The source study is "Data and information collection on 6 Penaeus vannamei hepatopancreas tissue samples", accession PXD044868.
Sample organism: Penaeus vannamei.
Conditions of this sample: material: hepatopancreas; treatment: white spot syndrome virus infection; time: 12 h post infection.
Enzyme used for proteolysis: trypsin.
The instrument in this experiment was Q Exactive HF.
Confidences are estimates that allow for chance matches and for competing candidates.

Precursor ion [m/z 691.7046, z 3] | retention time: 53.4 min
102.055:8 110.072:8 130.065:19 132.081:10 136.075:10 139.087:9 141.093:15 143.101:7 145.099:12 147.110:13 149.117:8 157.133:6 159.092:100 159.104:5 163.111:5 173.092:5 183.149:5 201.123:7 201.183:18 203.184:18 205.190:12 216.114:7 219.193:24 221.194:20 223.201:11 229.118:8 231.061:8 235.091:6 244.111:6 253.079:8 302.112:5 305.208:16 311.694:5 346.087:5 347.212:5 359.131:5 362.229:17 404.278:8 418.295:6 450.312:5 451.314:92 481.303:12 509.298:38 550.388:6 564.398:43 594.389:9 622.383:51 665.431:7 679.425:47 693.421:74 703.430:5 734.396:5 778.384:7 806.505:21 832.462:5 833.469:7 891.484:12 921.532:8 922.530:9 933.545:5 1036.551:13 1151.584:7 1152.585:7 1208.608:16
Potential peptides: {"(itraq8)-GFLAIN(deam)N(deam)DGWDLK(itraq8)": "almost certain"}
Modified residues: an iTRAQ 8-plex tag on the N-terminus, deamidation on N6, deamidation on N7 and an iTRAQ 8-plex tag on K13
Formula: C81[13C]14H145N21[15N]2O28
Calculated monoisotopic mass: 2072.1040 Da
Precursor error: -5.8 ppm
Share of listed intensity explained: 61%
Backbone bonds with an ion: 12 of 12
Observed mass: 2072.092 Da
Marked peaks: 451.31 y1 | 564.40 y2 | 679.43 y3 | 922.53 y5 | 1152.59 y7 | 362.23 b1 | 509.30 b2 | 622.38 b3 | 693.42 b4 | 806.51 b5 | 921.53 b6 | 1036.55 b7 | 1151.58 b8 | 1208.61 b9 | 481.30 a2 | 594.39 a3 | 201.12 internal IN(deam)-CO | 229.12 internal IN(deam) | 231.06 internal N(deam)N(deam) | 302.11 internal WD | 346.09 internal N(deam)N(deam)D | 359.13 internal DGW | 159.09 imm. W